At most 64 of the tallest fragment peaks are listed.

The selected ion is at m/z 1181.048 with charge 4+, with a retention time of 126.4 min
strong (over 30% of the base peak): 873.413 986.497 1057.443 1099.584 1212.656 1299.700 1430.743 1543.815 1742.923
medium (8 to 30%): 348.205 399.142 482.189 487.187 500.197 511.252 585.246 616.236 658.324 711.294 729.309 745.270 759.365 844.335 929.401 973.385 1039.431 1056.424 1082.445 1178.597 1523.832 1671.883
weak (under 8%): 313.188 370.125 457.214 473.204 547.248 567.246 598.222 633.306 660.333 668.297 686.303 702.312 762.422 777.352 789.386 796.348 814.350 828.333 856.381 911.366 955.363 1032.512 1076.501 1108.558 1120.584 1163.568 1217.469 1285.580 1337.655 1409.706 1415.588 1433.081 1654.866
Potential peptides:
* [Acetyl]-PEETQTQDQPMEEEEVETFAFQAEIAQLMSLIINTFYSNK	highly likely, 90%
Modifications: acetylation on the N-terminus; Chemical formula: C207H314N48O74S2; Share of listed intensity explained: 62%; Cleavages seen: 13 of 39; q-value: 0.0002; Neutral mass: 4720.163 Da; Stretches of unproven order: P1-Q7, D8-I25, Y37-K40
Assigned peaks:
m/z 511.252: y4
m/z 658.324: y5
m/z 759.365: y6
m/z 873.413: y7
m/z 986.497: y8
m/z 1099.584: y9
m/z 1212.656: y10
m/z 1299.700: y11
m/z 1430.743: y12
m/z 1543.815: y13
m/z 1671.883: y14
m/z 1742.923: y15
m/z 856.381: b7
m/z 1654.866: y14-17
m/z 711.294: b6-17
m/z 1082.445: b9-17
m/z 313.188: int IAQ
m/z 473.204: int QTQD
m/z 487.187: int PMEE
m/z 745.270: int PMEEEE

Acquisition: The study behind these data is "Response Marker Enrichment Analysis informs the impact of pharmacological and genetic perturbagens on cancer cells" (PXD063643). The biological source of the sample is Homo sapiens. This study builds and validates an enrichment method, Response Marker Enrichment Analysis, for inferring the effects of drugs on cancer cells from proteomics data. In this phosphoproteomics set, three acute myeloid leukaemia cell lines (P31/FUJ, MV4-11, HL-60) were treated with cytarabine for 2, 6 or 24 hours or left as controls, in triplicate, to build compound activity marker signatures. The sample: strain: P31/FUJ; material: acute myeloid leukaemia cell line cells; health: acute myeloid leukaemia; treatment: cytarabine; dose: 2 µM; time: 6 h; extract: phosphopeptide enrichment (TiO2). Proteins were proteolysed with trypsin. Measurements were performed with Q Exactive as the instrument.